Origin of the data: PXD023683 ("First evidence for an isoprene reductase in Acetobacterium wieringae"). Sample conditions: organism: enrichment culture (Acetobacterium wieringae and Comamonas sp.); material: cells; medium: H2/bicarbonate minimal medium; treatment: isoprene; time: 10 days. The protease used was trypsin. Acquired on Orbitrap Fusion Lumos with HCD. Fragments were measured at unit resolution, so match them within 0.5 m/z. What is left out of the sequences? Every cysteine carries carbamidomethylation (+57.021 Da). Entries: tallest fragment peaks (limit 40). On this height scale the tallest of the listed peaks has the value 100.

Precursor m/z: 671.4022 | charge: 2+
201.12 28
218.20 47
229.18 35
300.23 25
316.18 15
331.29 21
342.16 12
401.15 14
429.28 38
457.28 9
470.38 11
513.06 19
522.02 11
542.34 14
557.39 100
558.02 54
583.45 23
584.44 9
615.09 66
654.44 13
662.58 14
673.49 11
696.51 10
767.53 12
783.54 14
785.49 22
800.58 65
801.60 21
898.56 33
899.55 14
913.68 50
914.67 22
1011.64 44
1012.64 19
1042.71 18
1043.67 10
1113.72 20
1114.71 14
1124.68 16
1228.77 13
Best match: LDAELKDLLLAK
Conf.: very high, 99%
Modified residues: none
Formula: C61H108N14O19
Matched intensity: 86%
Bond coverage: 9 of 11
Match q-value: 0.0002
Neutral mass: 1340.790 Da
Order taken from the database: K6-D7, A11-K12
Peak annotations: y(5) = 557.39; y(11)²⁺ = 615.09; y(7) = 800.58; y(8) = 913.68; y(2) = 218.20; b(9) = 1011.64; b(4) = 429.28; b(2) = 229.18; b(8) = 898.56; a(2) or y(2)-NH3 = 201.12; b(3) = 300.23; b(7) = 785.49; y(8)+i = 914.67; y(3) = 331.29; y(7)+i = 801.60; y(10) = 1113.72; y(9)-H2O²⁺ = 513.06; b(9)+i = 1012.64; y(9) = 1042.71; b(10) = 1124.68; y(7)-NH3 = 783.54; b(5) = 542.34; b(8)+i = 899.55; precursor-H2O²⁺ = 662.58; y(10)+i = 1114.71; y(7)²⁺ or a(4) = 401.15; y(11) = 1228.77; y(6)-H2O = 654.44; b(7)-H2O = 767.53; y(9)²⁺ = 522.02; y(9)+i = 1043.67; y(8)²⁺ = 457.28